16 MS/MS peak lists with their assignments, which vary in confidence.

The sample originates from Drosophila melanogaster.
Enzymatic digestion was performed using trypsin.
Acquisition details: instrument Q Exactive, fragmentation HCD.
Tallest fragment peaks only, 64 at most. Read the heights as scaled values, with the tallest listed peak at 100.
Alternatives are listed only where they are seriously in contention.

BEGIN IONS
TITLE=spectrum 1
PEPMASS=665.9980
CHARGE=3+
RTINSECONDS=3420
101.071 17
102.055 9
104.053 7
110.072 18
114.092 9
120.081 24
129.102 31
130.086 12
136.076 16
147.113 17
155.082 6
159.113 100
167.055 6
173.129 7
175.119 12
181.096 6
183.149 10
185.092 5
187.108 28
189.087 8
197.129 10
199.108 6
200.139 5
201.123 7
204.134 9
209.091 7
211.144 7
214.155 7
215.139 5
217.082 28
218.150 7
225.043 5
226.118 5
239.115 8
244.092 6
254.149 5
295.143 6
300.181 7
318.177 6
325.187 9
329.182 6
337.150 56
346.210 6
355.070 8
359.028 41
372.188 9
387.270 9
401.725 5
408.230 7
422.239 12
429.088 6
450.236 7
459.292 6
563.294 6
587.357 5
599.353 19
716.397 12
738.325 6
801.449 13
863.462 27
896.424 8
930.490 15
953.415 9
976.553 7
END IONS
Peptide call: HTPLNMSN(+0.98)GIETTPDLVR - 75%; alternatively something else - 25%
Assignments:
175.12: y1
387.27: y3
599.35: y5
300.18: y5++
801.45: y7
930.49: y8
239.12: b2
563.29: b5
953.42: b9
102.06: imm E
104.05: imm M
110.07: imm H

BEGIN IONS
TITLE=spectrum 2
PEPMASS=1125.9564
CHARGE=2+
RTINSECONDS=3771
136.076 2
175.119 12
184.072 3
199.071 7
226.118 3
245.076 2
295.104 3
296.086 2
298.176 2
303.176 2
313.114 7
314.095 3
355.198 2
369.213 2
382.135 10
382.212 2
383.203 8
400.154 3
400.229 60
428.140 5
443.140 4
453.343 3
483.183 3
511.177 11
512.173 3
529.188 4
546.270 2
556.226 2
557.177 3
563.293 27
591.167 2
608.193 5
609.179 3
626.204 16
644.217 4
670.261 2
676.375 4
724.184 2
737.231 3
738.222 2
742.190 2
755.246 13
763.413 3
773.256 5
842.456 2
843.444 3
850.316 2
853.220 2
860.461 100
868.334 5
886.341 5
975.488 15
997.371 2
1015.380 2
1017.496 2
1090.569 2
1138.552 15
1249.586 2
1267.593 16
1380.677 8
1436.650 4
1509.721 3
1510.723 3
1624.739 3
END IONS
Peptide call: ESNS(+79.97)EDELEYDPSLYPQR - 60%; alternatively ES(+79.97)NSEDELEYDPSLYPQR - 35%
Assignments for the first candidate:
175.12: y1
303.18: y2
400.23: y3
563.29: y4
676.38: y5
763.41: y6
860.46: y7
975.49: y8
1138.55: y9
1267.59: y10
1380.68: y11
1509.72: y12
1624.74: y13
742.19: b6
383.20: y3-NH3
546.27: y4-NH3
842.46: y7-H2O
1249.59: y10-H2O
199.07: b2-H2O
313.11: b3-H2O
314.10: b3-NH3
529.19: b5-H3PO4
644.22: b6-H3PO4
724.18: b6-H2O
773.26: b7-H3PO4
853.22: b7-H2O
886.34: b8-H3PO4
1015.38: b9-H3PO4
226.12: int PQ
245.08: int ED
298.18: int PSL
136.08: imm Y
1510.72: y12 isotope

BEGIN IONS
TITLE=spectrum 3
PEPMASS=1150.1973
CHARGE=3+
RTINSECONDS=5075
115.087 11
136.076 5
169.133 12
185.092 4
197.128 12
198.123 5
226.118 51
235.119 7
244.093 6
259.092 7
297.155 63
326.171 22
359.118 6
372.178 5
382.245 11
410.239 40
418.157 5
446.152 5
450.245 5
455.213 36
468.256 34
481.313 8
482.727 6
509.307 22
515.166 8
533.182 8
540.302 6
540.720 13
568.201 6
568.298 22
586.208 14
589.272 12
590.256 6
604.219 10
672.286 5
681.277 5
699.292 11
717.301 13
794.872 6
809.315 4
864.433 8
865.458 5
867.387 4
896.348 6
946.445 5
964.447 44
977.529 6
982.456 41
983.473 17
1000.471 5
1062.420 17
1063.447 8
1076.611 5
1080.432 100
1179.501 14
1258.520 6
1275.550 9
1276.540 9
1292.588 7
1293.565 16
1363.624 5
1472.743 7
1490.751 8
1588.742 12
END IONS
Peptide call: SSDGADALFNDSLPVEELPQALVPSSSSS(+79.97)PHSK - 70%; alternatively SSDGADALFNDSLPVEELPQALVPSSSS(+79.97)SPHSK - 10%; alternatively SSDGADALFNDSLPVEELPQALVPSSS(+79.97)SSPHSK - 10%; alternatively something else - 10%
Assignments for the first candidate:
468.26: y4
809.32: y7
896.35: y8
1080.43: y10
540.72: y10++
1179.50: y11
590.26: y11++
1292.59: y12
1363.62: y13
1588.74: y15
794.87: y15++
418.16: b5
533.18: b6
604.22: b7
717.30: b8
1293.57: b13
450.25: y4-H2O
226.12: y4-NH3++
982.46: y10-H3PO4
1062.42: y10-H2O
1490.75: y15-H3PO4
586.21: b7-H2O
699.29: b8-H2O
1275.55: b13-H2O
1276.54: b13-NH3
169.13: int PV-CO
185.09: int PS
197.13: int PV
235.12: int PH
244.09: int DGA
259.09: int EE
297.16: int PQA
326.17: int PVE
359.12: int DGAD
372.18: int EEL
410.24: int LPQA
455.21: int PVEE
509.31: int PQALV
568.30: int PVEEL

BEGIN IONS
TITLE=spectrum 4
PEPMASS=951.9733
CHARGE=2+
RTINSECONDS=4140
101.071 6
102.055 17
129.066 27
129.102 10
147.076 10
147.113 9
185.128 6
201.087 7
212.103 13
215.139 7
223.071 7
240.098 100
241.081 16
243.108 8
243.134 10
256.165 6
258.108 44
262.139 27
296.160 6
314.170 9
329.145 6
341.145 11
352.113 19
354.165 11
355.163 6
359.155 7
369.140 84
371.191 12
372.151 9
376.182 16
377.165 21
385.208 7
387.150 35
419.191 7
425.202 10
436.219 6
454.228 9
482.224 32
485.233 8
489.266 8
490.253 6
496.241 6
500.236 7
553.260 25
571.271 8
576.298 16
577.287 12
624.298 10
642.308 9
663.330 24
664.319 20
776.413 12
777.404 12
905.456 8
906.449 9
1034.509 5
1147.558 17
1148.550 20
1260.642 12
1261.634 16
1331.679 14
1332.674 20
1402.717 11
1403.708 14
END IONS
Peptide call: EQELAALNQELSSLNDK picked at isotope +1 - 70%; alternatively EQELAALN(+0.98)QELSSLNDK - 10%; alternatively EQELAALNQ(+0.98)ELSSLNDK - 10%
Assignments for the first candidate:
147.11: y1
262.14: y2
376.18: y3
489.27: y4
576.30: y5
663.33: y6
776.41: y7
905.46: y8
1147.56: y10
1260.64: y11
1331.68: y12
1402.72: y13
258.11: b2
387.15: b3
500.24: b4
571.27: b5
642.31: b6
129.10: y1-H2O
240.10: b2-H2O
241.08: b2-NH3
369.14: b3-H2O
482.22: b4-H2O
553.26: b5-H2O
624.30: b6-H2O
102.06: a1
359.16: a3
185.13: int LA
215.14: int EL-CO
243.11: int NQ
243.13: int EL
256.17: int LAA
296.16: int ELA-H2O
314.17: int ELA
371.19: int QEL
372.15: int NQE
385.21: int ELAA
485.23: int LNQE
101.07: imm Q
1261.63: y11 isotope
1332.67: y12 isotope
1403.71: y13 isotope

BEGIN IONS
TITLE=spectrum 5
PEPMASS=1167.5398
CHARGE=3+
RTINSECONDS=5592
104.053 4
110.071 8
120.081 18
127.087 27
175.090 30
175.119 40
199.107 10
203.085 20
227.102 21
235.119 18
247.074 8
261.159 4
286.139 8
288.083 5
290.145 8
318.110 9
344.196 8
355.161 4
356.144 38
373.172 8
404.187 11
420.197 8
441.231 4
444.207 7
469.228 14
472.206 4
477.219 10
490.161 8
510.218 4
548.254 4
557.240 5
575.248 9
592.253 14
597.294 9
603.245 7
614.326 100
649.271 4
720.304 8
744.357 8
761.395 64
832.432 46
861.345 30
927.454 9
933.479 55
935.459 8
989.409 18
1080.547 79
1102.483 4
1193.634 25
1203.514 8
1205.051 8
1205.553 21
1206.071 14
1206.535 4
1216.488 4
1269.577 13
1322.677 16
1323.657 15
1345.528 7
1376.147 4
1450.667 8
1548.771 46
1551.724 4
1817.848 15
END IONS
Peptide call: AMDN(+0.98)GLFTLGAPHNAGDGPDPEEIFTAFPINDR - 98%
PTMs: deamidation on N4; Theoretical neutral mass: 3499.5990 Da
Assignments:
175.12: y1
290.15: y2
404.19: y3
614.33: y5
761.40: y6
832.43: y7
933.48: y8
1080.55: y9
1193.63: y10
1322.68: y11
1548.77: y13
1205.05: y22++
1376.15: y26++
203.09: b2
318.11: b3
490.16: b5
603.25: b6
597.29: y5-NH3
175.09: a2
575.25: a6
199.11: int PE-CO
227.10: int PE
235.12: int PH
247.07: int MD
261.16: int LF
286.14: int N(+0.98)GL
288.08: int DN(+0.98)G
356.14: int PEE
420.20: int APHN
469.23: int PEEI
477.22: int PHNAG
104.05: imm M
110.07: imm H
120.08: imm F
1205.55: y22++ isotope

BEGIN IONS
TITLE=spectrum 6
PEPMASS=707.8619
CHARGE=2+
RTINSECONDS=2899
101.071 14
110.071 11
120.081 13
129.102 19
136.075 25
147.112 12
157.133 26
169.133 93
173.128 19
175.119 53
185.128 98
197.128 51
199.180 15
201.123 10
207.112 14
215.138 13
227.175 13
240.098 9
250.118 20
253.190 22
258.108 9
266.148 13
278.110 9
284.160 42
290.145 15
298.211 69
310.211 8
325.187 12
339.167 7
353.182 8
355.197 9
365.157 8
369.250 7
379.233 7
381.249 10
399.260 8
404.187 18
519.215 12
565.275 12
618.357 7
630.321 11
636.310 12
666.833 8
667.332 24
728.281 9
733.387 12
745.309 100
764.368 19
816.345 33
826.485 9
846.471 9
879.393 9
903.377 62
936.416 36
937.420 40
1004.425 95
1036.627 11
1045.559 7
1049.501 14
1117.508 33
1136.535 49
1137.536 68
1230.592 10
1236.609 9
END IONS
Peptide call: IALLTSAPEN(+0.98)NDR - 90%; alternatively IALLTSAPENN(+0.98)DR - 5%
PTMs: deamidation on N10; Theoretical neutral mass: 1413.7100 Da
Assignments for the first candidate:
175.12: y1
290.15: y2
404.19: y3
519.22: y4
745.31: y6
816.35: y7
903.38: y8
1004.43: y9
1117.51: y10
1230.59: y11
185.13: b2
298.21: b3
728.28: y6-NH3
157.13: a2
197.13: int LT-H2O
199.18: int LL-CO
215.14: int LT
227.18: int LL
399.26: int ALLT

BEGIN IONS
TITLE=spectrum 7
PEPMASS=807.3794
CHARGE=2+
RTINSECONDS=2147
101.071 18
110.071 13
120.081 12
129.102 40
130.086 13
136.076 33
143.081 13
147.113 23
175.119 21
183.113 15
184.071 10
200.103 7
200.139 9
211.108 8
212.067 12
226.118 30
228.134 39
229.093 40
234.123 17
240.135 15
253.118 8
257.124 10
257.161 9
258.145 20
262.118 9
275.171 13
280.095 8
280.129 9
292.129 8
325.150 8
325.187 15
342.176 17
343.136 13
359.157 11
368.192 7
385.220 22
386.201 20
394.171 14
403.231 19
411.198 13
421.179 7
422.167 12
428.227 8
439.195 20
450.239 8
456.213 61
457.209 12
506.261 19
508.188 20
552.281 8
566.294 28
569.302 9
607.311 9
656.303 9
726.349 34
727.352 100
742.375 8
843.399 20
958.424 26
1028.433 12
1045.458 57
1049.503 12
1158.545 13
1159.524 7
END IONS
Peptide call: LNNNISN(+0.98)NYYQQK - 90%; alternatively LNNNISNN(+0.98)YYQQK - 5%
PTMs: deamidation on N7; Theoretical neutral mass: 1612.7481 Da
Assignments for the first candidate:
147.11: y1
275.17: y2
403.23: y3
566.29: y4
843.40: y6
958.42: y7
1045.46: y8
1158.55: y9
228.13: b2
342.18: b3
456.21: b4
569.30: b5
129.10: y1-H2O
130.09: y1-NH3
257.16: y2-H2O
258.15: y2-NH3
385.22: y3-H2O
386.20: y3-NH3
1028.43: y8-NH3
211.11: b2-NH3
325.15: b3-NH3
439.20: b4-NH3
552.28: b5-NH3
200.14: a2
428.23: a4
229.09: int NN
257.12: int QQ
292.13: int YQ
343.14: int NNN
101.07: imm Q
136.08: imm Y

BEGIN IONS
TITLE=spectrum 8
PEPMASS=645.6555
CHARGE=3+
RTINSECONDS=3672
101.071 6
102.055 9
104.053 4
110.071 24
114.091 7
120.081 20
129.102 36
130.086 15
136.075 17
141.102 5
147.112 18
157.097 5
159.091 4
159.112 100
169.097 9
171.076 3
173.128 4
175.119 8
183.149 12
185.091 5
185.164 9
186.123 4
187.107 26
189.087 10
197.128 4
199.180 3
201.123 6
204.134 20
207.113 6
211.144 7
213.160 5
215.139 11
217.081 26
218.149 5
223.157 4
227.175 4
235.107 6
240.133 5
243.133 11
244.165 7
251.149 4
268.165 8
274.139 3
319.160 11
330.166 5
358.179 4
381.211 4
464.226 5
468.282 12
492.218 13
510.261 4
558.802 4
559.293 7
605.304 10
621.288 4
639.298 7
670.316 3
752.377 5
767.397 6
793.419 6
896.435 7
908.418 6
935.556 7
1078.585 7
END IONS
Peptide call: N(-17.03)GTVHIFSSIEKEEYAK - 70%; alternatively something else - 30%
Assignments:
147.11: y1
218.15: y2
381.21: y3
510.26: y4
639.30: y5
767.40: y6
896.44: y7
492.22: b5
605.30: b6
752.38: b7
129.10: y1-H2O
130.09: y1-NH3
201.12: y2-NH3
621.29: y5-H2O
908.42: b9-H2O
464.23: a5
330.17: int SIE
102.06: imm E
110.07: imm H
120.08: imm F
136.08: imm Y

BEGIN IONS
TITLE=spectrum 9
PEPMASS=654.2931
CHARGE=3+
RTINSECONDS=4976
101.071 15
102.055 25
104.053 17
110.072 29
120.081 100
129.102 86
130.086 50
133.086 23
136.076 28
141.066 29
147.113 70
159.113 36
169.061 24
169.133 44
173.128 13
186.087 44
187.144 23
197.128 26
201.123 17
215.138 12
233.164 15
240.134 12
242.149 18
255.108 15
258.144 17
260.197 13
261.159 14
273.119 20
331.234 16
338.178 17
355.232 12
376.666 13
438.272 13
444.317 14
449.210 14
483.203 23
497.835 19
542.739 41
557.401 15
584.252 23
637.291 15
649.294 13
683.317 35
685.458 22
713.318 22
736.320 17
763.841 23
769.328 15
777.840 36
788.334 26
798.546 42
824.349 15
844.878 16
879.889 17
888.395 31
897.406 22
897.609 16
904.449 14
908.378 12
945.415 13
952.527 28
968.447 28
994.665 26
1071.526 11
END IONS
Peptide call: ANSLVQEANFLAEEMEK, carrying a calcium ion in place of two protons (+37.947 Da) at an undetermined site - 40%; alternatively something else - 60%
Assignments:
147.11: y1
736.32: y6
788.33: y13++
844.88: y14++
888.40: y15++
945.42: y16++
186.09: b2
273.12: b3
129.10: y1-H2O
130.09: y1-NH3
258.14: y2-H2O
879.89: y15-NH3++
169.06: b2-NH3
255.11: b3-H2O
101.07: imm Q
102.06: imm E
104.05: imm M
120.08: imm F

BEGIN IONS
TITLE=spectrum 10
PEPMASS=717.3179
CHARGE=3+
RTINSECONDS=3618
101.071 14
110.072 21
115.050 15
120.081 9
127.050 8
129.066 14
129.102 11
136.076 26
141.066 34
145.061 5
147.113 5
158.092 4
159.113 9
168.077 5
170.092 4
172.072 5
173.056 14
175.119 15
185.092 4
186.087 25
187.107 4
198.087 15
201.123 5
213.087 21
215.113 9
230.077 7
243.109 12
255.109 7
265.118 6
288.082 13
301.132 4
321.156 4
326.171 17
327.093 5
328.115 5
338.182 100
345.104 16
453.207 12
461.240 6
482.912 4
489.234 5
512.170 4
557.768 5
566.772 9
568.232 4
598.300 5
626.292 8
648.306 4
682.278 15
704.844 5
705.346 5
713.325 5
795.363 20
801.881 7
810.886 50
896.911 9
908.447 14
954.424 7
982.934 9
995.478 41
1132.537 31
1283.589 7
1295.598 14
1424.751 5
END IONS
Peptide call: GGAGN(+0.98)GDPDLYHSLINDDYR - 90%
PTMs: deamidation on N5; Theoretical neutral mass: 2148.9348 Da
Assignments:
175.12: y1
338.18: y2
453.21: y3
568.23: y4
682.28: y5
795.36: y6
908.45: y7
995.48: y8
1132.54: y9
566.77: y9++
1295.60: y10
648.31: y10++
704.84: y11++
810.89: y13++
896.91: y15++
954.42: y16++
982.93: y17++
115.05: b2
186.09: b3
243.11: b4
321.16: y2-NH3
489.23: y8-H2O++
557.77: y9-H2O++
801.88: y13-H2O++
168.08: b3-H2O
512.17: b7-H2O
158.09: a3
215.11: a4
101.07: int GA-CO
129.07: int GA
145.06: int GN(+0.98)-CO
173.06: int GN(+0.98)
185.09: int DP-CO
201.12: int SL
213.09: int DP
230.08: int ND
288.08: int N(+0.98)GD
301.13: int YH
326.17: int PDL
328.12: int DPD
345.10: int NDD
626.29: int PDLYH
713.33: int PDLYHS
110.07: imm H
136.08: imm Y
705.35: y11++ isotope

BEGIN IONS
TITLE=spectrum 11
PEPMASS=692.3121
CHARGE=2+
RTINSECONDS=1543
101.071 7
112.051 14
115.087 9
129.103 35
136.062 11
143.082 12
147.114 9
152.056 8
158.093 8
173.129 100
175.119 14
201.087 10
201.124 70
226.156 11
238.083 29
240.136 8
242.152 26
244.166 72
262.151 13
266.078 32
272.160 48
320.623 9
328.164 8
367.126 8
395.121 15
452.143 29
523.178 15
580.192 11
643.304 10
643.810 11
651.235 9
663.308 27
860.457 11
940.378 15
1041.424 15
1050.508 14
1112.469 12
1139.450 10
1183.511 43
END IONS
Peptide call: TVAATNM(+31.99)NAESSR - 90%
PTMs: dioxidation on M7; Theoretical neutral mass: 1382.6096 Da
Assignments:
175.12: y1
262.15: y2
663.31: y6
940.38: y8
1041.42: y9
1112.47: y10
1183.51: y11
201.12: b2
272.16: b3
158.09: y1-NH3
173.13: a2
244.17: a3
115.09: int AA-CO
143.08: int AA
201.09: int AE
242.15: int VAA

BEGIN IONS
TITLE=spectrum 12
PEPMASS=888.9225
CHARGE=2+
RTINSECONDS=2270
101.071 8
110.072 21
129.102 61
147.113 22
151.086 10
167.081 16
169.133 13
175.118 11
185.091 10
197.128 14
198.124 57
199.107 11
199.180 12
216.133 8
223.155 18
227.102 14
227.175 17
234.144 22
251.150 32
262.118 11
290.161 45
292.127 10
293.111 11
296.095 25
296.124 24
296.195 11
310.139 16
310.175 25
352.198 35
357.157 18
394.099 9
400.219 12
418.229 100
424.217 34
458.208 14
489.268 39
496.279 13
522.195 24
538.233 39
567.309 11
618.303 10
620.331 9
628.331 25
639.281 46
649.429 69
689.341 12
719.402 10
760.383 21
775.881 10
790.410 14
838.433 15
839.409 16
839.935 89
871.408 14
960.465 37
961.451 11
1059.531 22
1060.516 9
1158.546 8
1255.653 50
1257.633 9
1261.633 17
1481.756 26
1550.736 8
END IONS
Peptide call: KS(+79.97)PEPVVAEAAEAPSSK - 99%
PTMs: phosphorylation on S2; Theoretical neutral mass: 1775.8343 Da
Assignments:
147.11: y1
234.14: y2
418.23: y4
489.27: y5
618.30: y6
689.34: y7
760.38: y8
960.47: y10
1059.53: y11
1255.65: y13
628.33: y13++
1481.76: y15
296.10: b2
522.20: b4
129.10: y1-H2O
216.13: y2-H2O
400.22: y4-H2O
775.88: y16-H3PO4++
198.12: b2-H3PO4
424.22: b4-H3PO4
620.33: b6-H3PO4
719.40: b7-H3PO4
871.41: b8-NH3
1261.63: b13-H3PO4
839.94: parent-H3PO4++
167.08: int PS-H2O
169.13: int PV-CO
185.09: int PS
197.13: int PV
199.11: int PE-CO
227.10: int PE
296.20: int PVV
394.10: int S(+79.97)PE
496.28: int PVVAE
567.31: int PVVAEA

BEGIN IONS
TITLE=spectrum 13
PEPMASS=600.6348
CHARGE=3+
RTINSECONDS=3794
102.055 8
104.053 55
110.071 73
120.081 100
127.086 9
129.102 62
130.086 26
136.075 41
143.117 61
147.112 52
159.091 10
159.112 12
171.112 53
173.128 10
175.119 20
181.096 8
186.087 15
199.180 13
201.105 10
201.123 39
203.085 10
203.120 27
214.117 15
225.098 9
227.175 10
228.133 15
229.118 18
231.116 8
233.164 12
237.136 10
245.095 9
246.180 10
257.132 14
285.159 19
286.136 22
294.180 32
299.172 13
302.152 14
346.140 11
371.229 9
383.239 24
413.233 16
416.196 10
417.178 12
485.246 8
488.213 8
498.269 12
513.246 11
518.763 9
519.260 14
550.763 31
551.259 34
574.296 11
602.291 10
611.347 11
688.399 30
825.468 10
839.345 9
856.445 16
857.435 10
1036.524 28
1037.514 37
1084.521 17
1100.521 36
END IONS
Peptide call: VAMVN(+0.98)AIPM(+15.99)NMLDHVK - 90%; alternatively VAMVNAIPM(+15.99)NMLDHVK picked at isotope +1 - 5%
PTMs: deamidation on N5 and oxidation on M9; Theoretical neutral mass: 1798.8780 Da
Assignments for the first candidate:
147.11: y1
246.18: y2
383.24: y3
498.27: y4
611.35: y5
1100.52: y9
550.76: y9++
171.11: b2
302.15: b3
129.10: y1-H2O
130.09: y1-NH3
1036.52: y9-CH4SO
518.76: y9-CH4SO++
143.12: a2
286.14: int VN(+0.98)A
346.14: int MVN(+0.98)
417.18: int AMVN(+0.98)
104.05: imm M
110.07: imm H

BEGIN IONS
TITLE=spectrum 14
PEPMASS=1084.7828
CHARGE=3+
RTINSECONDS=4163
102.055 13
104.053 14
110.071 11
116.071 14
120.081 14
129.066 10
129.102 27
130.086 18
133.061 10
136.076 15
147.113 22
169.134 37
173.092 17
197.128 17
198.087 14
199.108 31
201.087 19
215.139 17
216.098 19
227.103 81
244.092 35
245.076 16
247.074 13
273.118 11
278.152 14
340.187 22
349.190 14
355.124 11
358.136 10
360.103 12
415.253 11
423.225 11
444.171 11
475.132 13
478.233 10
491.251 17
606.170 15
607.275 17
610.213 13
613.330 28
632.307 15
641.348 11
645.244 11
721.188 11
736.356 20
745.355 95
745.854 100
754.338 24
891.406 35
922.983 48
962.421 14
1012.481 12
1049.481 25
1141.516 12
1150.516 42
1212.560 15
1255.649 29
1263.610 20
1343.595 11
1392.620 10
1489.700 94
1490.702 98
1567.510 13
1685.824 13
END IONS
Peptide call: AEN(+0.98)QNSAMDMDEDDPVPEITSAHFEEAMK - 85%; alternatively AENQ(+0.98)NSAMDMDEDDPVPEITSAHFEEAMK - 10%
PTMs: deamidation on N3; Theoretical neutral mass: 3251.3217 Da
Assignments for the first candidate:
147.11: y1
278.15: y2
349.19: y3
478.23: y4
607.28: y5
754.34: y6
891.41: y7
1049.48: y9
1150.52: y10
1263.61: y11
632.31: y11++
1392.62: y12
1489.70: y13
745.36: y13++
1685.82: y15
201.09: b2
444.17: b4
645.24: b6
1567.51: b14
129.10: y1-H2O
130.09: y1-NH3
736.36: y13-H2O++
173.09: a2
273.12: int NSA
340.19: int PEI
358.14: int N(+0.98)QN
360.10: int DED
423.23: int PVPE
475.13: int DEDD
102.06: imm E
104.05: imm M
110.07: imm H
120.08: imm F
745.85: y13++ isotope
1490.70: y13 isotope

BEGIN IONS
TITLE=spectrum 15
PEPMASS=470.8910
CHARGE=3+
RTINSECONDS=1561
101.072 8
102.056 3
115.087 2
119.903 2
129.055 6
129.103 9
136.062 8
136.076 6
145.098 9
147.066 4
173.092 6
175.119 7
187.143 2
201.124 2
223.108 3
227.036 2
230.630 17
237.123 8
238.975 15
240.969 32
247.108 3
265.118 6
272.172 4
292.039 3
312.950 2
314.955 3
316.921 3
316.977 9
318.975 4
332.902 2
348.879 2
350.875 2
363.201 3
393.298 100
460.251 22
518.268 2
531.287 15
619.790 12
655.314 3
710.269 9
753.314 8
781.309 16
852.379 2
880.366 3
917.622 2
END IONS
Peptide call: TANDSAAGAVAPTSR + a sodium ion in place of a proton (+21.982 Da) (site open) - 90%
Assignments:
175.12: y1
363.20: y3
460.25: y4
230.63: y4++
531.29: y5
619.79: y13++
655.31: y14++
173.09: b2
710.27: b8
781.31: b9
880.37: b10
145.10: a2
753.31: a9
852.38: a10

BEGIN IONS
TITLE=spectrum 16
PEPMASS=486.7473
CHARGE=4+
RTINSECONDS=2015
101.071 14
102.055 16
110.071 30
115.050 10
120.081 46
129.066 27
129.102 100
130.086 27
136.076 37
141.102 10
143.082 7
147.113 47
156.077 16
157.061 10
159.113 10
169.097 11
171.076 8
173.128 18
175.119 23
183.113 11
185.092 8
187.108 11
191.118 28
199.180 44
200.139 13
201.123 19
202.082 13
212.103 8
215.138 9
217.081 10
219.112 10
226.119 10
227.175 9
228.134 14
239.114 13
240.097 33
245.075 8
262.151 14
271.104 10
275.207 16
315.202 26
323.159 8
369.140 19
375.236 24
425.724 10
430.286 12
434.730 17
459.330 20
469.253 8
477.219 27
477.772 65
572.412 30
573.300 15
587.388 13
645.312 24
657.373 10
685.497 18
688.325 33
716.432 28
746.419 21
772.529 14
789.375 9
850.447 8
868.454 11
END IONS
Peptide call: KTSHVDLSVSTTN(+0.98)GNSPAK - 65%; alternatively something else - 35%
Assignments:
147.11: y1
315.20: y3
573.30: y6
688.33: y7
789.38: y8
868.45: b8
434.73: b8++
129.10: y1-H2O
130.09: y1-NH3
200.14: y2-H2O
201.12: y2-NH3
219.11: b4-NH3++
850.45: b8-H2O
425.72: b8-H2O++
110.07: imm H